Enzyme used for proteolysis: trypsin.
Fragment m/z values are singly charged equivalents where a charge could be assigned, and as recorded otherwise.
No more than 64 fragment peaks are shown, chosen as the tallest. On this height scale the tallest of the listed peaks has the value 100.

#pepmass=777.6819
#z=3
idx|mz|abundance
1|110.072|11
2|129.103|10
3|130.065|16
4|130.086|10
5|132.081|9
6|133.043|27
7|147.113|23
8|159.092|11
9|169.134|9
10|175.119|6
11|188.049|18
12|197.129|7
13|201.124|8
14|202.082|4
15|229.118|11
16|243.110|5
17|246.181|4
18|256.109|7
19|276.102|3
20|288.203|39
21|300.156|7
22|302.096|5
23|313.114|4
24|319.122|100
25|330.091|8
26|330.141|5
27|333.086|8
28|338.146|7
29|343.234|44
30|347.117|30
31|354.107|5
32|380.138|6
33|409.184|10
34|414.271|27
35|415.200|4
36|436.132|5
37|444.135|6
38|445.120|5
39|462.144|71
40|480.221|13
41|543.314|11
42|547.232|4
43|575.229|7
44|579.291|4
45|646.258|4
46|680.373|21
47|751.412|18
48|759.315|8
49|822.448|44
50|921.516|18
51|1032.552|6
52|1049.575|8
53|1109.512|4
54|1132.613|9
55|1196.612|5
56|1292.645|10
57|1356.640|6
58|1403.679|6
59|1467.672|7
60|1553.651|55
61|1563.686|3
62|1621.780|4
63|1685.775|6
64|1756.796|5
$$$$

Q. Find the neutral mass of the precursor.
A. It is 2330.024 Da, since (m/z − 1.00728) × 3 gives that value.

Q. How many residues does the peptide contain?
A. It has 20 residues.

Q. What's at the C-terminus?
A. Lysine, symbol K.

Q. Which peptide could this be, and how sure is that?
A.
* C[+57.0215]WDLASNQC[+57.0215]M[+15.9949]QVAAHEAPVK 0.99

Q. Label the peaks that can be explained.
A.
y1	147.113
y2	246.181
y3	343.234
y4	414.271
y5	543.314
y6	680.373
y7	751.412
y8	822.448
y9	921.516
y10	1049.575
y11	1196.612
y12	1356.640
y15	1685.775
y16	1756.796
b2	347.117
b3	462.144
b4	575.229
y1-H2O	129.103
y1-NH3	130.086
y10-NH3	1032.552
y11-CH4SO	1132.613
y12-CH4SO	1292.645
y13-NH3	1467.672
y15-CH4SO	1621.780
b3-H2O	444.135
a1	133.043
a2	319.122
a4	547.232
internal PV-CO	169.134
internal PV	197.129
internal DL-CO	201.124
internal SN	202.082
internal DL	229.118
internal NQ	243.110
internal M[+15.9949]Q	276.102
internal DLA	300.156
internal SNQ	330.141
internal AHE	338.146
internal AAHE	409.184
internal WDL	415.200
internal QC[+57.0215]M[+15.9949]	436.132
Imm-H	110.072
Imm-W	159.092

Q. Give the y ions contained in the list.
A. y1, y2, y3, y4, y5, y6, y7, y8, y9, y10, y11, y12, y15 and y16.

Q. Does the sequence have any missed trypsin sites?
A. Zero missed sites.